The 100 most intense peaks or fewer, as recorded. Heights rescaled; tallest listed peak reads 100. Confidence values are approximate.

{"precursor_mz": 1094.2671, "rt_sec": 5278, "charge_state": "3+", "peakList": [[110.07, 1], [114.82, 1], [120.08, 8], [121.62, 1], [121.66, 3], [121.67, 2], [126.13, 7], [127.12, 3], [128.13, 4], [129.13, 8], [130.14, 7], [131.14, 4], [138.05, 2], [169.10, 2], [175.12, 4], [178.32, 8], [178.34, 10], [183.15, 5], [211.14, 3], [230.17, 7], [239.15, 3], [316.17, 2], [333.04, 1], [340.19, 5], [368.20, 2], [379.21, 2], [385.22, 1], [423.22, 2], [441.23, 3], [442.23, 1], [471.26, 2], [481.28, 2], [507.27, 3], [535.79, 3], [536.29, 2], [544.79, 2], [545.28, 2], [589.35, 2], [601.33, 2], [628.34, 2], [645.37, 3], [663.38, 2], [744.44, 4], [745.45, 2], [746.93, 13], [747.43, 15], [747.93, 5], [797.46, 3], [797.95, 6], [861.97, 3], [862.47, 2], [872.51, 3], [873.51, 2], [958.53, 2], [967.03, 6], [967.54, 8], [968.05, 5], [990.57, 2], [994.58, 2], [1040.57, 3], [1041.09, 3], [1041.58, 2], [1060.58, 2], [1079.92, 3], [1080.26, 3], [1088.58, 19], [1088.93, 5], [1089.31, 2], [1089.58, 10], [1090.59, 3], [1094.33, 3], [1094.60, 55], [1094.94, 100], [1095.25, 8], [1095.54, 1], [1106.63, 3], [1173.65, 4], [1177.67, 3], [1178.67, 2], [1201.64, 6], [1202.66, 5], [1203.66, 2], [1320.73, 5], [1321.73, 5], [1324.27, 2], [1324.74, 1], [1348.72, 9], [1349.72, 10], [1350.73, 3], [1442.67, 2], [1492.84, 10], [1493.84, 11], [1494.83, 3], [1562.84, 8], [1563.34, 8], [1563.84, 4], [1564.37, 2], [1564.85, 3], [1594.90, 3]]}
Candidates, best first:
- VRELFVQSEIFPLETPAFAIK[TMT6plex]EQGFR	99%
Formula: C151[13C]4H239N36[15N]O41 | Monoisotopic mass: 3279.7859 Da | Intensity explained: 51% | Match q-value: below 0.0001 | Protein match: GMP synthase [glutamine-hydrolyzing] (GMPS, P49915) | Residues: 45-70 | Taxon: Homo sapiens | Neutral mass: 3279.779 Da | Order taken from the database: V1-E3, L4-F5, S8-E9, P12-L13, P16-A17, I20-E22, G24-F25
Peaks accounted for: 1088.58: b9 | 747.43: y11^2+ isotope | 746.93: y11^2+ | 1493.84: y11 isotope | 1089.58: b9 isotope | 1349.72: b11 isotope | 1492.84: y11 | 1348.72: b11 | 129.13: reporter ion | 120.08: b2-NH3^2+ | 967.54: y15^2+ isotope | 126.13: reporter ion | 230.17: cleaved tag | 130.14: reporter ion | 1201.64: b10 | 967.03: y15^2+ | 1321.73: a11 isotope | 1320.73: a11 | 968.05: y15^2+ 2nd isotope | 340.19: internal PLE | 747.93: y11^2+ 2nd isotope | 183.15: internal PL-CO | 128.13: reporter ion | 744.44: b6 | 131.14: reporter ion | 1173.65: a10 | 175.12: y1 | 797.46: y12^2+ | 127.12: reporter ion | 441.23: internal PLET | 1090.59: b9 2nd isotope | 211.14: internal PL | 1041.09: y16^2+ isotope | 1350.73: b11 2nd isotope | 535.79: b9-H2O^2+ | 645.37: b5 | 1106.63: y7 | 872.51: b7 | 1040.57: y16^2+ | 239.15: b2-NH3 | 1177.67: y8 | 861.97: y13^2+ | 507.27: y4 | 536.29: b9-H2O^2+ isotope | 873.51: b7 isotope | 1178.67: y8 isotope | 169.10: internal PA | 481.28: b4-NH3 | 368.20: b3-NH3 | 1041.58: y16^2+ 2nd isotope | 862.47: y13^2+ isotope | 628.34: b5-NH3 | 544.79: b9^2+ | 379.21: y3 | 601.33: b10^2+ | 958.53: y15-NH3^2+ | 471.26: b8-H2O^2+ | 589.35: y8^2+ | 1324.74: y9 | 385.22: b3

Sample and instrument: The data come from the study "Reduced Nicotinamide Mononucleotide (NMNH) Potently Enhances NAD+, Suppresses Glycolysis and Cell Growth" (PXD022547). Source species: Homo sapiens. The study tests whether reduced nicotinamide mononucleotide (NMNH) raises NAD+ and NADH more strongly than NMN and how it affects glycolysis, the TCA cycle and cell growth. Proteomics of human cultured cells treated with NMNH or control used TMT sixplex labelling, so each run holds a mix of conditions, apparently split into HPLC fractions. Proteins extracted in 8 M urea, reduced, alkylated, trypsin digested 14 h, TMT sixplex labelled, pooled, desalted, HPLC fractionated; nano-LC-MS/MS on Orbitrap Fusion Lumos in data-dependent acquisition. Sample conditions: material: cultured cells. Enzyme used for proteolysis: trypsin. Fragmentation was carried out by HCD, with Orbitrap Fusion Lumos as the instrument.